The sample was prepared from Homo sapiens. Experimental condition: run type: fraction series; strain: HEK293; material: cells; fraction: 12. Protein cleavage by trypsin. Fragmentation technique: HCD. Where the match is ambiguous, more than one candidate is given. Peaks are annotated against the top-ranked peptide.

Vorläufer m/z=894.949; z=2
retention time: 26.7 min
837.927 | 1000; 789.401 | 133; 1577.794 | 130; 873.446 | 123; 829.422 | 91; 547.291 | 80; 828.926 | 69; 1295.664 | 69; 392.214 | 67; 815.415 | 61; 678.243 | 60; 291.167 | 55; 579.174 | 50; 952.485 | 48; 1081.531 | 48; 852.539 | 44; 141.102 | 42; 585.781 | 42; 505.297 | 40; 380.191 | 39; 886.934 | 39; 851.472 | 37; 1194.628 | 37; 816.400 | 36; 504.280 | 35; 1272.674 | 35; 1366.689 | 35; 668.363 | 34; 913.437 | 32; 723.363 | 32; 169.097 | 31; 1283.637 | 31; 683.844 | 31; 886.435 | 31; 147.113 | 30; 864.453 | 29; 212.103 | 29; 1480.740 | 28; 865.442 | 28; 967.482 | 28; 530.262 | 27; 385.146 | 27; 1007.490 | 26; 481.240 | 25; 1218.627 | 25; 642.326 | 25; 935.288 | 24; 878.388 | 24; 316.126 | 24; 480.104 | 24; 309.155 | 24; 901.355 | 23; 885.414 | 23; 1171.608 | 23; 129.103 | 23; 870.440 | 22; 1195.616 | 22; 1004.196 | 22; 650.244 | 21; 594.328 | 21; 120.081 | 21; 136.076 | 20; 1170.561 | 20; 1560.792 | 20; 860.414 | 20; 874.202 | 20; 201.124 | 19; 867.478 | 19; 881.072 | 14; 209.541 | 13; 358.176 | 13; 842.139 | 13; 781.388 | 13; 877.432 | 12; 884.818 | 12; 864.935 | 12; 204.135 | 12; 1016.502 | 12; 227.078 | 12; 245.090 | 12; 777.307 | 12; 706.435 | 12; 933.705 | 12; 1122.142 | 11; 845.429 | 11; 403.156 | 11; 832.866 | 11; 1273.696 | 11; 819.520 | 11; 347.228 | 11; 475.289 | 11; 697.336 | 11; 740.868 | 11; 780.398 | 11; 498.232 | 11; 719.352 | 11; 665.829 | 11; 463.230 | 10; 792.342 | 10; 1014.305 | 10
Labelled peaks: y15++ (837.93), y14++ (789.40), y14 (1577.79), y15-NH3++ (829.42), y15-H2O++ (828.93), y11 (1295.66), y4 (392.21), y3 (291.17), y8 (952.49), y9 (1081.53), y5 (505.30), int(LEH) (380.19), parent-NH3++ isotope (886.93), y10 (1194.63), y12 (1366.69), y6 (668.36), y12++ (683.84), parent-NH3++ (886.44), y1 (147.11), b2 (212.10), y13 (1480.74), int(TLEH) (481.24), b3 (309.16), y1-H2O (129.10), int(PPNATL) (594.33), imm. F (120.08), imm. Y (136.08), y2 (204.14), y13++ (740.87), y14-H2O++ (780.40)
Match: [Carbamyl]-APPNATLEHFYLTSGK
Assignment confidence: very high
Other candidates: none in contention
PTMs: carbamylation on the N-terminus
Calculated mass: 1787.8842 Da
Explained intensity: 57%
Bonds covered: 14 of 15
Protein match: Ceramide synthase 2 (CERS2, Q96G23)
Protein's organism: Homo sapiens
Residues the ladder does not order: H9-F10